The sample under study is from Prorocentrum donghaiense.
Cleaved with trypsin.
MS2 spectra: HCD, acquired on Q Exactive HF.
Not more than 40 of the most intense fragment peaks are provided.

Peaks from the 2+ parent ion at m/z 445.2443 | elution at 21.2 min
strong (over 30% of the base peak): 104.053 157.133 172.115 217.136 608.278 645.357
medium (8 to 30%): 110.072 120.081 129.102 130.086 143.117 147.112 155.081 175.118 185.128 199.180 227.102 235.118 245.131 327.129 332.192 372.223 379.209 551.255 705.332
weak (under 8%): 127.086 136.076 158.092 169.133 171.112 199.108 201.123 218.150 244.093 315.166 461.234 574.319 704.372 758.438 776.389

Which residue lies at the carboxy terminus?
Lysine (K)

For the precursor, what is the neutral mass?
The m/z less the proton mass (1.00728), all multiplied by 2, is 888.474 Da.

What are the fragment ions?
147.112 [y1 +K]; 218.150 [y2 +A]; 332.192 [y3 +N]; 461.234 [y4 +E]; 574.319 [y5 +I]; 645.357 [y6 +A]; 758.438 [y7 +I]; 245.131 [b2 +MI]; 129.102 [y1-H2O]; 130.086 [y1-NH3]; 201.123 [y2-NH3]; 315.166 [y3-NH3]; 217.136 [a2]; 157.133 [internal-IA-CO]; 185.128 [internal-IA]; 244.093 [internal-EN]; 104.053 [Imm-M]

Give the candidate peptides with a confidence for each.
MIAIENAK
Conf.: secure, 99%
Not ruled out: n/a

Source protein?
14-3-3 domain-containing protein (PCOR1329_LOCUS65287, A0ABN9WB24, Prorocentrum cordatum), residues 52 to 59.